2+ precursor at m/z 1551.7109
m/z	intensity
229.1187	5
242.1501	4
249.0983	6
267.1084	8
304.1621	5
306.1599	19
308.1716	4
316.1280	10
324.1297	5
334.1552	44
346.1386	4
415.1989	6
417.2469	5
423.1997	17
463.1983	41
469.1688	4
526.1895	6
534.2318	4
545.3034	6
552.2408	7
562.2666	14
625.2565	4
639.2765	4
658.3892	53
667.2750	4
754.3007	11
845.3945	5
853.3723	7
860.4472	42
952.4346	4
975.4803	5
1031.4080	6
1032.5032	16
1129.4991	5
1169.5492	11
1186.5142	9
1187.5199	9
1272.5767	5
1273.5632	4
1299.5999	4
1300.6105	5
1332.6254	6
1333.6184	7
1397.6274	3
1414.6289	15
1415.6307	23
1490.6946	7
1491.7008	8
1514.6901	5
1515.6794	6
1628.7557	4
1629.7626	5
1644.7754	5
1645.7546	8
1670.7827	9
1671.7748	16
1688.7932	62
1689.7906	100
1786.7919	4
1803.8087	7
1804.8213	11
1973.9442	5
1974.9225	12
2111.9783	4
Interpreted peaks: internal-EV at 229.1187, internal-LQ at 242.1501, internal-EH-18 at 249.0983, internal-EH at 267.1084, y2 at 304.1621, a2 at 306.1599, internal-HGI at 308.1716, internal-WE at 316.1280, internal-EHG at 324.1297, b2 at 334.1552, internal-WEV at 415.1989, y3 at 417.2469, internal-HGID at 423.1997, b3 at 463.1983, internal-SDEH at 469.1688, y4 at 545.3034, b4 at 562.2666, y5 at 658.3892, b7-18 at 845.3945, y7 at 860.4472, y8 at 975.4803, y9 at 1032.5032, b9 at 1129.4991, y10 at 1169.5492, b10 at 1186.5142, b10 13C at 1187.5199, b11 at 1299.5999, b11 13C at 1300.6105, y11 at 1332.6254, y11 13C at 1333.6184, b12 at 1414.6289, b12 13C at 1415.6307, y13 at 1490.6946, y13 13C at 1491.7008, y15-18 at 1670.7827, y15-17 at 1671.7748, y15 at 1688.7932, y15 13C at 1689.7906, y16-17 at 1786.7919, y16 at 1803.8087, y16 13C at 1804.8213, y18 at 1973.9442
Assignment: FWEVVSDEHGIDPTGTYHGDSDLQLER
Estimated probability: 99%
Modifications: none
Theoretical neutral mass: 3101.4003 Da
Precursor error: +2.2 ppm
Explained intensity: 84%
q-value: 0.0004
Taxon: Chlamydomonas reinhardtii
Neutral mass: 3101.407 Da
Residues whose order the peaks leave open: F1-W2, V5-H9, P13-T14, G15-T16, S21-D22, E26-R27

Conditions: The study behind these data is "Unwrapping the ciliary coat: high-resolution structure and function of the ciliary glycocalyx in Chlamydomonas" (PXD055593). Sample: Chlamydomonas reinhardtii. Sample conditions: strain: M32; genotype: wild type; material: isolated cilia. Proteins were cut into peptides with trypsin. The spectra come from Q Exactive HF, and fragmentation was by HCD.